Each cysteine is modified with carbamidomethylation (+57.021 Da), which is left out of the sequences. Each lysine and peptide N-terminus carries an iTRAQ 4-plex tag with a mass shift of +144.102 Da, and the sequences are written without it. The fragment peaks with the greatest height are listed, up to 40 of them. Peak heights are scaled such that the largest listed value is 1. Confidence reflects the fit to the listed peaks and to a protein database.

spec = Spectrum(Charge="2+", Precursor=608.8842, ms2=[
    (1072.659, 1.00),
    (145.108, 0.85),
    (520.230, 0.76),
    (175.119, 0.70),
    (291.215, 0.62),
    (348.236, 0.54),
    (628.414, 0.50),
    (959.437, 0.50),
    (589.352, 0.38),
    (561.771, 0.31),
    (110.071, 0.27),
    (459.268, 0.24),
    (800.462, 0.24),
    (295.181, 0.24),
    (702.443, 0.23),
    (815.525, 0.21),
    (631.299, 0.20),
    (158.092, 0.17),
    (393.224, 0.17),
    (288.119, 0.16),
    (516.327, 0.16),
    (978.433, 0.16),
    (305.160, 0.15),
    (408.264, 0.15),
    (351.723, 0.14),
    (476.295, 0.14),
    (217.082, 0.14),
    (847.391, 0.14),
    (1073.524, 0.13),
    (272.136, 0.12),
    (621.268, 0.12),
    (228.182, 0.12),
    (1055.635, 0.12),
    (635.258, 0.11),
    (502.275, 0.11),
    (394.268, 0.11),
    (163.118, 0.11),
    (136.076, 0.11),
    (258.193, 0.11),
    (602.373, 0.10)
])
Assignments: {"175.119": "y1 +R", "628.414": "y5", "800.462": "y7 +GD", "589.352": "b3 +KGD", "702.443": "b4 +L", "351.723": "b4²⁺", "815.525": "b5 +L", "408.264": "b5²⁺", "158.092": "y1-NH3", "272.136": "y2-NH3", "145.108": "intact tag"}
Sequence: KGDLLLNR
Certainty: high, 99%
Molecular formula: C48[13C]6H97N15[15N]2O14; Calculated mass: 1215.7543 Da; Precursor mass error: -0.4 ppm; Cleavages seen: 5 of 7; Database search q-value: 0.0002; Protein: 26S proteasome non-ATPase regulatory subunit 6 (Psmd6, Q99JI4); Observed mass: 1215.754 Da; Residues the ladder does not order: G2-D3, L6-N7

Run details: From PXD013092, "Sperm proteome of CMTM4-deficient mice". Sample: Mus musculus. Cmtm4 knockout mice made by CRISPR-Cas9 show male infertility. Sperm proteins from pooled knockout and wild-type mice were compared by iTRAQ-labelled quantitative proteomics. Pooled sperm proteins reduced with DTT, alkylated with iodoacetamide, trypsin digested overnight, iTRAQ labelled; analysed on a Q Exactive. The sample: material: sperm; itraq mix: Cmtm4 knockout and wild type. Protease: trypsin. MS used: Q Exactive.